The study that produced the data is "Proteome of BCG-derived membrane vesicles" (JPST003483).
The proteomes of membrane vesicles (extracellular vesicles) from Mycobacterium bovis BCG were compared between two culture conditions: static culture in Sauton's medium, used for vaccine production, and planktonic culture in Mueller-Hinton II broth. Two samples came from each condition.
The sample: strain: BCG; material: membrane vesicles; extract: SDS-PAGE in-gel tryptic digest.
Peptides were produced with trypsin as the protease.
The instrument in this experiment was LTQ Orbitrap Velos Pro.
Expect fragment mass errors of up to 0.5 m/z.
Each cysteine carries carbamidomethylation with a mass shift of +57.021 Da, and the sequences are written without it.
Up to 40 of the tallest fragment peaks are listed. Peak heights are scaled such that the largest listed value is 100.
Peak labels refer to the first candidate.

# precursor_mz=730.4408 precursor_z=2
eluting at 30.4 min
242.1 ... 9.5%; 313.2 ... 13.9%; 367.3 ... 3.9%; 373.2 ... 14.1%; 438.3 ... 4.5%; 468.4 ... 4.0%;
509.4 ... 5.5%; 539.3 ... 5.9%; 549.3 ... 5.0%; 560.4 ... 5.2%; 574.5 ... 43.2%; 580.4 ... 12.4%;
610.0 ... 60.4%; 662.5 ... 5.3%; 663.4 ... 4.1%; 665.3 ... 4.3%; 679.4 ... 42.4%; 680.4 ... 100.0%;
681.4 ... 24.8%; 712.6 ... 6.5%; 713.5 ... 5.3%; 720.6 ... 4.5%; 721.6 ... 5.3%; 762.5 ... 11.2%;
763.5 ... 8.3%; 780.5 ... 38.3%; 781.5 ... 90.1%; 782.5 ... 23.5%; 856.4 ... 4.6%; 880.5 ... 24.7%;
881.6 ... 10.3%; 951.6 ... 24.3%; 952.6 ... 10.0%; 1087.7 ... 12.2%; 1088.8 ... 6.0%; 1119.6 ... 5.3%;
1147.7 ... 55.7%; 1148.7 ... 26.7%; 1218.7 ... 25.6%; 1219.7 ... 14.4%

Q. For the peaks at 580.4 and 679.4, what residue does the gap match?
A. The spacing comes out at 99.0. That corresponds to valine (V), residue mass 99.1.

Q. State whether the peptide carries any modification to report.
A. No modifications to list.

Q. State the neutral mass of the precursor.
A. 1458.867 Da, obtained as 2 × (m/z − 1.00728).

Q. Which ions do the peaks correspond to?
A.
mz,ion
373.2,y3+
680.4,y6+
781.5,y7+
880.5,y8+
951.6,y9+
1147.7,y11+
574.5,y11++
1218.7,y12+
610.0,y12++
242.1,b2+
313.2,b3+
509.4,b5+
580.4,b6+
679.4,b7+
780.5,b8+
1087.7,b11+
468.4,y4-H2O+
762.5,b8-H2O+
721.6,precursor-H2O++
681.4,y6+ 13C
782.5,y7+ 13C
881.6,y8+ 13C
952.6,y9+ 13C
1088.8,b11+ 13C
1148.7,y11+ 13C
1219.7,y12+ 13C

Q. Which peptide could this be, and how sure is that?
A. LQAPVAVTPPLPTR [99%]

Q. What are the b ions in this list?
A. b2, b3, b5, b6, b7, b8 and b11.

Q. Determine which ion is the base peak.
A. The peak at m/z 680.4 comes from y6+, that is, the last 6 residues (PPLPTR), charge 1+.